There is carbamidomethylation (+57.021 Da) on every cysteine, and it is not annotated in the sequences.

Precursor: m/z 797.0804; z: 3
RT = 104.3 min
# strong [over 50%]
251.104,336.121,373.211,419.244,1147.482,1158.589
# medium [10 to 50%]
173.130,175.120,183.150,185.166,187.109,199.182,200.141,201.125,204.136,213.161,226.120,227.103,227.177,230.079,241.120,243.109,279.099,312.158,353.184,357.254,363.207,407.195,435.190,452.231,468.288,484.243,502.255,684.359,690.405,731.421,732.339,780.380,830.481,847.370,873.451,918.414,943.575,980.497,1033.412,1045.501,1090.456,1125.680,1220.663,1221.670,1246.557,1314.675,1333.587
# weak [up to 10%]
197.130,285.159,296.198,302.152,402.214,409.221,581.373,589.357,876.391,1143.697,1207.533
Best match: AKYPGLTVLLSVGGDADTEEPEK
Assignment confidence: 99%
Modified residues: none; Elemental formula: C105H169N25O38; Calculated monoisotopic mass: 2388.2060 Da; Precursor mass error: +5.6 ppm; Explained intensity: 36%; Backbone bonds with an ion: 14 of 22; Neutral mass: 2388.219 Da
Peak identities:
| m/z | ion |
|---|---|
| 187.109 | y3^2 |
| 200.141 | b2 |
| 230.079 | internal GGD |
| 363.207 | b3 |
| 373.211 | y3 |
| 468.288 | internal PGLTV |
| 484.243 | y4-18 |
| 502.255 | y4 |
| 581.373 | internal PGLTVL |
| 731.421 | b7 |
| 732.339 | y6 |
| 780.380 | y15^2 |
| 830.481 | b8 |
| 847.370 | y7 |
| 918.414 | y8 |
| 943.575 | b9 |
| 1090.456 | y10 |
| 1125.680 | b11-18 |
| 1143.697 | b11 |
| 1147.482 | y11 |
| 1246.557 | y12 |
| 1333.587 | y13 |

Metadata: The sample was prepared from Bombyx mori. Protein cleavage by trypsin. Instrument = Orbitrap Exploris 480; fragmentation = HCD.